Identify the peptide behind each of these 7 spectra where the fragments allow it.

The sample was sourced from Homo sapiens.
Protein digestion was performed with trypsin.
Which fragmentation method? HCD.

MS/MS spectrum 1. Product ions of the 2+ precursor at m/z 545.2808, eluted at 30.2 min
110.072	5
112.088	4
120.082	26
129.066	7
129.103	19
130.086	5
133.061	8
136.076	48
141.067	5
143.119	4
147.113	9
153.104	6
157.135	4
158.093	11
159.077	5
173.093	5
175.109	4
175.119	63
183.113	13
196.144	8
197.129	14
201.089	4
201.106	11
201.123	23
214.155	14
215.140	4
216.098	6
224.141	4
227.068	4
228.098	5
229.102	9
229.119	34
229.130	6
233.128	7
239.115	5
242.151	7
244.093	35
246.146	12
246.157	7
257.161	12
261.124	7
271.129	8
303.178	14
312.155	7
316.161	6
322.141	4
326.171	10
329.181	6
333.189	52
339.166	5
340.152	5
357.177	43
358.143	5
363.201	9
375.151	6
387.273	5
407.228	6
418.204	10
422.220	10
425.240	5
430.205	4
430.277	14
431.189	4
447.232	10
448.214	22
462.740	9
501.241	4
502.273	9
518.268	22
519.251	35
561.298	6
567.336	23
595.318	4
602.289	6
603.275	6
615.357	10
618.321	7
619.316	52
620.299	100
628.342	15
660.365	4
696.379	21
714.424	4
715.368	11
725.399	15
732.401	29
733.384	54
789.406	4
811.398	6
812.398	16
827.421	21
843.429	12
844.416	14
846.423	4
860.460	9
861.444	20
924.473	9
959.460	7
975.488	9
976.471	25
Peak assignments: 175.119 [y1 +R], 246.157 [y2 +A], 333.189 [y3 +S], 448.214 [y4 +N[+0.9840]], 519.251 [y5 +A], 620.299 [y6 +T], 733.384 [y7 +L], 861.444 [y8 +Q], 976.471 [y9 +D], 229.119 [b2 +LD], 357.177 [b3 +Q], 158.093 [y1-NH3], 229.130 [y2-NH3], 316.161 [y3-NH3], 430.205 [y4-H2O], 431.189 [y4-NH3], 501.241 [y5-H2O], 602.289 [y6-H2O], 603.275 [y6-NH3], 715.368 [y7-H2O], 843.429 [y8-H2O], 422.220 [y8-H2O²⁺], 339.166 [b3-H2O], 340.152 [b3-NH3], 201.123 [a2], 329.181 [a3], 141.067 [int. SA-H2O], 159.077 [int. SA], 173.093 [int. TA], 197.129 [int. LT-H2O], 214.155 [int. QL-CO], 215.140 [int. LT], 216.098 [int. DQ-CO], 242.151 [int. QL], 244.093 [int. DQ], 375.151 [int. TAN[+0.9840]S], 112.088 [Imm-R-NH3]
Ranking:
1. LDQLTAN[+0.9840]SAR	99%
Modifications: deamidation on N7; Observed mass: 1088.547 Da

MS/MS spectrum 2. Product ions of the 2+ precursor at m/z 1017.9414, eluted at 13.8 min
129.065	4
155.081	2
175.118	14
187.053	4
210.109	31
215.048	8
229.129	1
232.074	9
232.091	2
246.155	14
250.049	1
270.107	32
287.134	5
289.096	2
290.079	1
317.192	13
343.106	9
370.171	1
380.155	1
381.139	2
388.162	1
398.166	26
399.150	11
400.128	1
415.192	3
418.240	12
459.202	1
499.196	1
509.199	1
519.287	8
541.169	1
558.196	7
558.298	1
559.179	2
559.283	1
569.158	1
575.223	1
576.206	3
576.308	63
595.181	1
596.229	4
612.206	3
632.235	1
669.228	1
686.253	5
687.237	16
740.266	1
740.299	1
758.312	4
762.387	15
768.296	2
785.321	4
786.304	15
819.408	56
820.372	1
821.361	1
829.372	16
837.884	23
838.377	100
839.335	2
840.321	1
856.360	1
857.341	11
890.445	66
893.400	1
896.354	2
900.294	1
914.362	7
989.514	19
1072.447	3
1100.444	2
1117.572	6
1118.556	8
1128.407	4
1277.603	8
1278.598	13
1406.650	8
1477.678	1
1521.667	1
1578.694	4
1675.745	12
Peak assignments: 175.118 [y1 +R], 246.155 [y2 +A], 317.192 [y3 +A], 418.240 [y4 +T], 519.287 [y5 +T], 576.308 [y6 +G], 762.387 [y7 +W], 819.408 [y8 +G], 890.445 [y9 +A], 989.514 [y10 +V], 1118.556 [y11 +Q[+0.9840]], 1406.650 [y13 +QC[+57.0215]], 1521.667 [y14 +D], 1578.694 [y15 +G], 1675.745 [y16 +P], 838.377 [y16²⁺], 232.074 [b2 +C[+57.0215]A], 229.129 [y2-NH3], 558.298 [y6-H2O], 559.283 [y6-NH3], 829.372 [y16-H2O²⁺], 893.400 [y17-H2O²⁺], 343.106 [b3-NH3], 612.206 [b6-NH3], 740.266 [b7-NH3], 900.294 [b8-NH3], 1128.407 [b10-NH3], 129.065 [int. AG], 155.081 [int. PG], 270.107 [int. PGD], 289.096 [int. QC[+57.0215]], 290.079 [int. C[+57.0215]Q[+0.9840]], 398.166 [int. QPGD], 558.196 [int. PGDQC[+57.0215]], 687.237 [int. PGDQC[+57.0215]Q[+0.9840]]
Ranking:
1. C[+57.0215]AQPGDQC[+57.0215]Q[+0.9840]VAGWGTTAAR	65%
2. C[+57.0215]AQPGDQ[+0.9840]C[+57.0215]QVAGWGTTAAR	30%
Localization is not certain.
Observed mass: 2033.868 Da

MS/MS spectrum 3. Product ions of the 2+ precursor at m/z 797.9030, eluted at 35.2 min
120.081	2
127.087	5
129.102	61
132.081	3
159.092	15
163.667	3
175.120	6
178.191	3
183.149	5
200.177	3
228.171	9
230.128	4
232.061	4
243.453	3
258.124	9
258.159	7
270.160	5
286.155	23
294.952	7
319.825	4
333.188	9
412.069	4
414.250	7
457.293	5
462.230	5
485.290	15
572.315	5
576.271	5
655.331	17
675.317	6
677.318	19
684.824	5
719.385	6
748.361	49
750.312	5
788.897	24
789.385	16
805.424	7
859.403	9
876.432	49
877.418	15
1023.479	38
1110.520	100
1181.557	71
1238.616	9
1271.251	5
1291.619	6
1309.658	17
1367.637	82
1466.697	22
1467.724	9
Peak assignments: 175.120 [y1 +R], 333.188 [y3 +GT], 462.230 [y4 +E], 576.271 [y5 +N], 677.318 [y6 +T], 748.361 [y7 +A], 876.432 [y8 +Q], 1023.479 [y9 +F], 1110.520 [y10 +S], 1181.557 [y11 +A], 1367.637 [y12 +W], 1466.697 [y13 +V], 228.171 [b2 +KV], 414.250 [b3 +W], 485.290 [b4 +A], 572.315 [b5 +S], 719.385 [b6 +F], 258.159 [y2-H2O], 859.403 [y8-NH3], 675.317 [y12-H2O²⁺], 200.177 [a2], 457.293 [a4], 788.897 [precursor-H2O²⁺], 789.385 [precursor-NH3²⁺], 230.128 [int. WA-CO], 258.124 [int. WA], 286.155 [int. VW], 120.081 [Imm-F], 159.092 [Imm-W]
Ranking:
1. KVWASFQATNEGTR	99%
Modifications: none; Observed mass: 1593.791 Da

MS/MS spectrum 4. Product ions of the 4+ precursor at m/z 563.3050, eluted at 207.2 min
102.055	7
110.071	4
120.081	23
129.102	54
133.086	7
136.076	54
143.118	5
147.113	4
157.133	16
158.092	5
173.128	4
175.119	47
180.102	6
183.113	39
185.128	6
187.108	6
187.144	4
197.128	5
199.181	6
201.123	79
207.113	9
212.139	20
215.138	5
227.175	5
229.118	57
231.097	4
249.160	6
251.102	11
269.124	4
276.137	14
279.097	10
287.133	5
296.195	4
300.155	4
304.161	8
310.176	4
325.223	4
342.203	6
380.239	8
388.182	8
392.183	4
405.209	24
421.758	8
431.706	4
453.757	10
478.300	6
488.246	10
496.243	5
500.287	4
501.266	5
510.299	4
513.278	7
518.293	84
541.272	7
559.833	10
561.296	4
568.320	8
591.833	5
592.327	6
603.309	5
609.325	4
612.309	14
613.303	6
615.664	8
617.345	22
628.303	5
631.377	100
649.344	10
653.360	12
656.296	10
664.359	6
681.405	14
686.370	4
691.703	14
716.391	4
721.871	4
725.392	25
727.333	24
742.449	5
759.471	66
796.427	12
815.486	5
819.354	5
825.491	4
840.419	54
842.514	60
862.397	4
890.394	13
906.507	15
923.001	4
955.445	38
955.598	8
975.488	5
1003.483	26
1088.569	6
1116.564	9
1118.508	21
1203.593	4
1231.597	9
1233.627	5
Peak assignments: 175.119 [y1 +R], 304.161 [y2 +E], 405.209 [y3 +T], 518.293 [y4 +L], 631.377 [y5 +I], 759.471 [y6 +K], 380.239 [y6²⁺], 229.118 [b2 +LD], 342.203 [b3 +L], 158.092 [y1-NH3], 287.133 [y2-NH3], 388.182 [y3-NH3], 500.287 [y4-H2O], 501.266 [y4-NH3], 742.449 [y6-NH3], 201.123 [a2], 300.155 [int. DLA], 392.183 [int. DYL], 102.055 [Imm-E], 136.076 [Imm-Y]
Ranking:
1. LDLAGRELTDYLMKILTER	90%
Modifications: none; Observed mass: 2249.191 Da

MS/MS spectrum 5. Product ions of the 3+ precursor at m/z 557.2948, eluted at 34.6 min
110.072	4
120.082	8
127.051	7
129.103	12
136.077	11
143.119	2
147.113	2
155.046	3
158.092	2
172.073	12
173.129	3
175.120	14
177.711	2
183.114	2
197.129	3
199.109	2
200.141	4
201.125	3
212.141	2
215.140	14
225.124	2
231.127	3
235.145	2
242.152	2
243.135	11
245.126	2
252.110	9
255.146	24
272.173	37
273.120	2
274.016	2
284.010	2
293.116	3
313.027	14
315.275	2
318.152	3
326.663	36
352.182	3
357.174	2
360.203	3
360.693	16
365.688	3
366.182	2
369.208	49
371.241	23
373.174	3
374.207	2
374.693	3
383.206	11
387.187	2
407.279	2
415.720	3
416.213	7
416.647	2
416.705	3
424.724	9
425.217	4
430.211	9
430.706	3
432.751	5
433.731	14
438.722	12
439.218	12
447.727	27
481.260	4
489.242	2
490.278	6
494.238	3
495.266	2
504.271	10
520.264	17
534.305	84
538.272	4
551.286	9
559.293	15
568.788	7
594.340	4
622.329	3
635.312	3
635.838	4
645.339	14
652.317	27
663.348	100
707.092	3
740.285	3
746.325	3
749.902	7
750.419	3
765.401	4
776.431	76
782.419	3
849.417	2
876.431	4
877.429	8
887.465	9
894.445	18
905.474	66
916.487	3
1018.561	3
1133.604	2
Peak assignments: 175.120 [y1 +R], 272.173 [y2 +P], 371.241 [y3 +V], 534.305 [y4 +Y], 663.348 [y5 +E], 776.431 [y6 +I], 905.474 [y7 +E], 1018.561 [y8 +I], 749.902 [y12²⁺], 172.073 [b2 +GN], 273.120 [b3 +T], 538.272 [b5 +KH], 652.317 [b6 +N], 326.663 [b6²⁺], 765.401 [b7 +I], 383.206 [b7²⁺], 894.445 [b8 +E], 447.727 [b8²⁺], 504.271 [b9²⁺ +I], 568.788 [b10²⁺ +E], 158.092 [y1-NH3], 255.146 [y2-NH3], 645.339 [y5-H2O], 887.465 [y7-H2O], 155.046 [b2-NH3], 520.264 [b5-H2O], 318.152 [b6-NH3²⁺], 374.693 [b7-NH3²⁺], 876.431 [b8-H2O], 438.722 [b8-H2O²⁺], 439.218 [b8-NH3²⁺], 495.266 [b9-H2O²⁺], 245.126 [a3], 551.286 [precursor-H2O³⁺], 197.129 [int. VP], 215.140 [int. IE-CO], 225.124 [int. IE-H2O], 243.135 [int. IE], 252.110 [int. HN], 293.116 [int. EY], 494.238 [int. HNIE], 110.072 [Imm-H], 136.077 [Imm-Y]
Ranking:
1. GNTKHNIEIEYVPR	99%
Modifications: none; Observed mass: 1668.863 Da

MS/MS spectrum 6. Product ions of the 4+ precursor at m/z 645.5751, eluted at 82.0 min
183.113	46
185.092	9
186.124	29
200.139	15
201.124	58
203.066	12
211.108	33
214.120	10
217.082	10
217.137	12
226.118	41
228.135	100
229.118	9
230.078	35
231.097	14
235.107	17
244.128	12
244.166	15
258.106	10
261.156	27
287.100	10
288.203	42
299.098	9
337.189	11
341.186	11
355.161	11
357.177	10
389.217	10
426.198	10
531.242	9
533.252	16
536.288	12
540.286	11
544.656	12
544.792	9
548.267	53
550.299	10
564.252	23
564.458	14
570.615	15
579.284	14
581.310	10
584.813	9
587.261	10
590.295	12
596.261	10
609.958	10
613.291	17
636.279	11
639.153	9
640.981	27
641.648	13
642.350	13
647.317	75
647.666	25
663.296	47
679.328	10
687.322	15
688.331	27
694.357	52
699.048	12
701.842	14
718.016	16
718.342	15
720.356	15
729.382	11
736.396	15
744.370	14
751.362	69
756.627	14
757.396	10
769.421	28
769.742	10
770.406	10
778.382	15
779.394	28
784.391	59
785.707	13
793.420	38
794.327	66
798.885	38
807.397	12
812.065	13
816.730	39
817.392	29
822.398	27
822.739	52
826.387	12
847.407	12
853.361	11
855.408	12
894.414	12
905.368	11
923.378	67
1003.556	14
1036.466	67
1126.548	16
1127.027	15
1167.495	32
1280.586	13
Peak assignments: 261.156 [y2 +NK], 548.267 [y5 +GTE], 663.296 [y6 +D], 794.327 [y7 +M], 923.378 [y8 +E], 1036.466 [y9 +I], 1167.495 [y10 +M], 1280.586 [y11 +L], 1126.548 [y19²⁺], 751.362 [y19³⁺], 784.391 [y20³⁺ +V], 822.398 [y21³⁺ +N], 228.135 [b2 +LN], 244.128 [y2-NH3], 531.242 [y5-NH3], 905.368 [y8-H2O], 211.108 [b2-NH3], 200.139 [a2], 822.739 [y21³⁺+i]
Ranking:
1. LNVTEQEKIDKLMIEMDGTENK isolated at M+1	90%
Modifications: none; Observed mass: 2578.271 Da (M+1 peak)

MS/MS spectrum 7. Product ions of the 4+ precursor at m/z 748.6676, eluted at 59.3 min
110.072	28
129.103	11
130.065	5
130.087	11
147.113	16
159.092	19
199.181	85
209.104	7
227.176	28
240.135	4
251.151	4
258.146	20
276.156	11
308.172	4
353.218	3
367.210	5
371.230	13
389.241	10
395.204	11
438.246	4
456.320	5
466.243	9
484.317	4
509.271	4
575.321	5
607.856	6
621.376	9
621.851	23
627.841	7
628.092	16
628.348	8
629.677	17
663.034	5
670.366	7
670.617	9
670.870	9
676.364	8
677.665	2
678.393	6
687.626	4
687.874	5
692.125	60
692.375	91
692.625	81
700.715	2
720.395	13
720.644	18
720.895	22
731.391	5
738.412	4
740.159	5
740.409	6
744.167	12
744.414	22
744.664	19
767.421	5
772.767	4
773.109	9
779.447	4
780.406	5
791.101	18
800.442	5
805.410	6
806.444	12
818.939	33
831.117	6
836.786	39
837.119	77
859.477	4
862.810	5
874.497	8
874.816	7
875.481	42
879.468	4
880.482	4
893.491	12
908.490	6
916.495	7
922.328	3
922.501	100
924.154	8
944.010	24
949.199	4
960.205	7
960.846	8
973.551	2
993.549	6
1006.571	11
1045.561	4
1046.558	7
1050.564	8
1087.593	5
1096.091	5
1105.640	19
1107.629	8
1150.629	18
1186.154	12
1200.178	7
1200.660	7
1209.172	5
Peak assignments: 147.113 [y1 +K], 276.156 [y2 +E], 389.241 [y3 +L], 575.321 [y4 +W], 676.364 [y5 +T], 805.410 [y6 +E], 1046.558 [y8 +LQ], 818.939 [y13²⁺], 875.481 [y14²⁺ +L], 944.010 [y15²⁺ +H], 629.677 [y15³⁺], 993.549 [y16²⁺ +V], 1050.564 [y17²⁺ +N], 700.715 [y17³⁺], 738.412 [y18³⁺ +I], 1150.629 [y19²⁺ +S], 767.421 [y19³⁺], 1186.154 [y20²⁺ +A], 791.101 [y20³⁺], 836.786 [y21³⁺ +H], 893.491 [y23³⁺ +GL], 670.366 [y23⁴⁺], 922.501 [y24³⁺ +S], 692.125 [y24⁴⁺], 960.205 [y25³⁺ +I], 720.395 [y25⁴⁺], 227.176 [b2 +LI], 371.230 [b4 +SG], 484.317 [b5 +L], 621.376 [b6 +H], 779.447 [b8 +AS], 1006.571 [b10 +IN], 1105.640 [b11 +V], 621.851 [b12²⁺ +H], 678.393 [b13²⁺ +L], 973.551 [b18²⁺], 772.767 [b21³⁺ +LQE], 1209.172 [b22²⁺ +T], 806.444 [b22³⁺], 949.199 [b25³⁺ +WLE], 129.103 [y1-H2O], 130.087 [y1-NH3], 258.146 [y2-H2O], 731.391 [y11-NH3²⁺], 353.218 [b4-H2O], 908.490 [b17-NH3²⁺], 1200.178 [b22-H2O²⁺], 1200.660 [b22-NH3²⁺], 199.181 [a2], 456.320 [a5], 744.167 [precursor-H2O⁴⁺], 744.414 [precursor-NH3⁴⁺], 209.104 [int. HA], 251.151 [int. LH], 308.172 [int. GLH], 395.204 [int. SGLH], 110.072 [Imm-H], 159.092 [Imm-W], 670.617 [y23⁴⁺+i], 670.870 [y23⁴⁺+2i], 692.375 [y24⁴⁺+i], 692.625 [y24⁴⁺+2i], 720.644 [y25⁴⁺+i], 720.895 [y25⁴⁺+2i], 744.664 [precursor-NH3⁴⁺+i], 837.119 [y21³⁺+i]
Ranking:
1. LISGLHASINVHLSARYLLQETWLEK	99%
Modifications: none; Observed mass: 2990.641 Da